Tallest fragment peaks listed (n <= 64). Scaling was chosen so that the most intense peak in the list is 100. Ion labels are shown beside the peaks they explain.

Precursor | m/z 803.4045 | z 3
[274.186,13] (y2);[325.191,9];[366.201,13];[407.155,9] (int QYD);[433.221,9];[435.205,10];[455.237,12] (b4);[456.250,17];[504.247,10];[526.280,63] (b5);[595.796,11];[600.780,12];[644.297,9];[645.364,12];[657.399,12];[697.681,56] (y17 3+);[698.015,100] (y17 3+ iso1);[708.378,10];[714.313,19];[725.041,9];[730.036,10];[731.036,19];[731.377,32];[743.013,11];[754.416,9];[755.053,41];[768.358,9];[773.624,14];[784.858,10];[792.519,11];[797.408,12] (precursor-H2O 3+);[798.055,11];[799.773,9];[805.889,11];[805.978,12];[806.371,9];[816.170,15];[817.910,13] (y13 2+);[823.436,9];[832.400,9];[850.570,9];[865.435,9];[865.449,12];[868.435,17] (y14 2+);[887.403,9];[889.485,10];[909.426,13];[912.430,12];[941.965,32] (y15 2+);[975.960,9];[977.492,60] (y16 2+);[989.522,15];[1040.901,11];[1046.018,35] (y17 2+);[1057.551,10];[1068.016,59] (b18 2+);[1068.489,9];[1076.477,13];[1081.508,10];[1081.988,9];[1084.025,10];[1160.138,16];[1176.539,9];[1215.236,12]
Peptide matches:
- FAVHAFTEQIREEVAQYDVR	0.90
Formula: C108H162N30O33; Mass error: -0.2 ppm; Intensity explained: 44%; Bond coverage: 6 of 19; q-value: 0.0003; Precursor neutral mass: 2407.192 Da

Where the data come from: The analysed material came from Adineta vaga. Experimental condition: material: whole animal soluble protein extract. The digestion used trypsin. The mass spectrometer was timsTOF Pro.